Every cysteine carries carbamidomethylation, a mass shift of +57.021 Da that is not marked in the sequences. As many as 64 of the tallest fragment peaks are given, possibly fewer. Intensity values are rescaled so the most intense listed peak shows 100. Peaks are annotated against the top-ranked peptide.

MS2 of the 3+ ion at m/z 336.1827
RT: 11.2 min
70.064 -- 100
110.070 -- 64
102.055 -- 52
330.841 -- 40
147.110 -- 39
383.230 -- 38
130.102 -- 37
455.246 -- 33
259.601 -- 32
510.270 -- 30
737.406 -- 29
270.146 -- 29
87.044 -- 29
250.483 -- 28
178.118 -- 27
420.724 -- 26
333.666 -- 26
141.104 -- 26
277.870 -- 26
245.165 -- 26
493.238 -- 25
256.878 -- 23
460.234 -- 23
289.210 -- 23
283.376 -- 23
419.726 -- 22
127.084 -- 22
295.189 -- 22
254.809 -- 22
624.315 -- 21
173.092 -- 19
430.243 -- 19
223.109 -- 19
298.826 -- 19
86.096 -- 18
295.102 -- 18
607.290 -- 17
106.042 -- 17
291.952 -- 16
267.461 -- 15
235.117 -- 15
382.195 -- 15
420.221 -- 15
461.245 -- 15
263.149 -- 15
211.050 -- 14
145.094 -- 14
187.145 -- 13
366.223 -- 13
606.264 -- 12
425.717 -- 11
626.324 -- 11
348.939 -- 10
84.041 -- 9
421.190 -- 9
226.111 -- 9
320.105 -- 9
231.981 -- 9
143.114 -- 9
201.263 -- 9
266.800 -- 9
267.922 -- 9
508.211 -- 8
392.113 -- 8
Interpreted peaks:
ion	m/z
y4	510.270
y5	624.315
y6	737.406
y7(2+)	419.726
y8(2+)	455.246
b3	270.146
b4	383.230
b6	626.324
b7(2+)	382.195
y4-17	493.238
y5-17	607.290
a2	141.104
immonium P	70.064
immonium L/I	86.096
immonium E	102.055
immonium H	110.070
Suggested sequence: PATLNEHPK
Probability: 0.98
Modified residues: none
Monoisotopic mass: 1005.5243 Da
Precursor error: +1.9 ppm
Intensity explained: 38%
Bond coverage: 7 of 8
Protein: Cytochrome C oxidase subunit II (cbaB, I3R352)
Protein's organism: Haloferax mediterranei
Cleavage: one end was not made by the enzyme

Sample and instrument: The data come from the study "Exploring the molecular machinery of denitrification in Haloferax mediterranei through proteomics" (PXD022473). Source species: Haloferax mediterranei ATCC 33500. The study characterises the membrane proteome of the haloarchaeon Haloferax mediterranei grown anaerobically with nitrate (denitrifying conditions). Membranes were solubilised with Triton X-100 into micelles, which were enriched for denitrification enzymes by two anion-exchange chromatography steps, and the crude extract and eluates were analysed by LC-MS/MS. Proteins were digested with trypsin. Tandem mass spectra were obtained by CID.